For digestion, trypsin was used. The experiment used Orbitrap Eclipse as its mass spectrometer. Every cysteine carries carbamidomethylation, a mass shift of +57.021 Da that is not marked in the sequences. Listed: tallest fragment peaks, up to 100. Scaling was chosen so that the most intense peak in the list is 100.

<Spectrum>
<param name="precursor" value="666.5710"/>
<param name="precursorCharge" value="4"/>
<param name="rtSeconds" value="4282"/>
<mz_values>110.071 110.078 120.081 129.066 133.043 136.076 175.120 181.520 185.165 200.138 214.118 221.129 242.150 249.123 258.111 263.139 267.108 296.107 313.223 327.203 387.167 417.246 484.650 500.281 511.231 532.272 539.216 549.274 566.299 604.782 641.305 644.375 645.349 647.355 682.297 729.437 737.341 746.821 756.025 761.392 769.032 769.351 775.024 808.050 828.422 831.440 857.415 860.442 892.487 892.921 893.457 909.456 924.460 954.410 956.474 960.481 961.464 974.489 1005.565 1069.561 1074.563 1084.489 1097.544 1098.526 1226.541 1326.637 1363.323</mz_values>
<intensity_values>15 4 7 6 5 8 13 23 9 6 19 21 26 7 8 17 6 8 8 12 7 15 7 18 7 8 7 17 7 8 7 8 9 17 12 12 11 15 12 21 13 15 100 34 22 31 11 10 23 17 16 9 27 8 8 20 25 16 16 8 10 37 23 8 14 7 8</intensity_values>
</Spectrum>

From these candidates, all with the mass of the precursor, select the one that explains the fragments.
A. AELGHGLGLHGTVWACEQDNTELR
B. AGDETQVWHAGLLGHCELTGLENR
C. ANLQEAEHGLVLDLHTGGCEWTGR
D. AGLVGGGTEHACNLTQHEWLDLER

Answer D: AGLVGGGTEHACNLTQHEWLDLER.

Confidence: high
Peak identities: y20³⁺ 775.024; y21³⁺ 808.050; y6 831.440; b3 242.150; y15²⁺ 961.464; y8 1097.544; y7 960.481; internal VGG 214.118; y8²⁺ 549.274; y14²⁺ 892.921; imm H 110.071; y3 417.246; y1 175.120; internal GLVG 327.203; y19³⁺ 756.025; y13²⁺ 857.415; y5 645.349; y9-NH3²⁺ 604.782; y4 532.272; y10 1326.637; y15³⁺ 641.305; internal EH 267.108; b2 129.066; imm C(cam) 133.043